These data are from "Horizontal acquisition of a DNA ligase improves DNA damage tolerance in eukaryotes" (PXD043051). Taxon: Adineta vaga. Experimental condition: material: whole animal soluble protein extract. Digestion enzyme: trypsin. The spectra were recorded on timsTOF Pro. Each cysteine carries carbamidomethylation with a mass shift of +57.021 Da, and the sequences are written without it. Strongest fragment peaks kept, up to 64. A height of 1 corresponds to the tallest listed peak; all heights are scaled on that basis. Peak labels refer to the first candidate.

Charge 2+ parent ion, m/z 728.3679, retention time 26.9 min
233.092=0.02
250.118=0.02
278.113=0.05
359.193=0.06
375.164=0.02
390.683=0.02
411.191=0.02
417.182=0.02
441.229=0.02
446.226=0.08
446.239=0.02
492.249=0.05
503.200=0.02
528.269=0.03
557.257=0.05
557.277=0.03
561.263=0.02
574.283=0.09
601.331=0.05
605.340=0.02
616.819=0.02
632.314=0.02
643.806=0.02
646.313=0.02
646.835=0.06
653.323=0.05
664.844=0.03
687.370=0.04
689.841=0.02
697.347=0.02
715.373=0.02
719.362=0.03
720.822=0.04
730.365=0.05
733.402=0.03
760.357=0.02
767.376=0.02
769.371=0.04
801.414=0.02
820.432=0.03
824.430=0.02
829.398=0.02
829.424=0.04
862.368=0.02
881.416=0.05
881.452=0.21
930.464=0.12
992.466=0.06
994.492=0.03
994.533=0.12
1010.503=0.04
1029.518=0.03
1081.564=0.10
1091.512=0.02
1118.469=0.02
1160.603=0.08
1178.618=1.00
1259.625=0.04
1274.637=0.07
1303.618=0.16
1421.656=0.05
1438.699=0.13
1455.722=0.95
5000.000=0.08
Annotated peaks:
m/z 359.19: y3 +PDK
m/z 446.23: y4 +S
m/z 574.28: y5 +Q
m/z 687.37: y6 +L
m/z 824.43: y7 +H
m/z 881.45: y8 +G
m/z 441.23: y8++
m/z 994.53: y9 +L
m/z 1081.56: y10 +S
m/z 1178.62: y11 +P
m/z 646.84: y12++ +N
m/z 278.11: b2 +YN
m/z 375.16: b3 +P
m/z 632.31: b6 +SLG
m/z 769.37: b7 +H
m/z 1010.50: b9 +LQ
m/z 557.26: y5-NH3
m/z 1160.60: y11-H2O
m/z 1274.64: y12-H2O
m/z 557.28: b5-H2O
m/z 646.31: b12-H2O++
m/z 250.12: a2
m/z 719.36: p-H2O++
m/z 1455.72: p
m/z 605.34: internal PSLGHL
Sequences that fit: {"YNPSLGHLQSPDK": "confident"}
PTMs: none | Molecular formula: C64H98N18O21 | Theoretical neutral mass: 1454.7154 Da | Precursor mass error: +4.0 ppm | Intensity explained: 68% | Backbone bonds with an ion: 10 of 12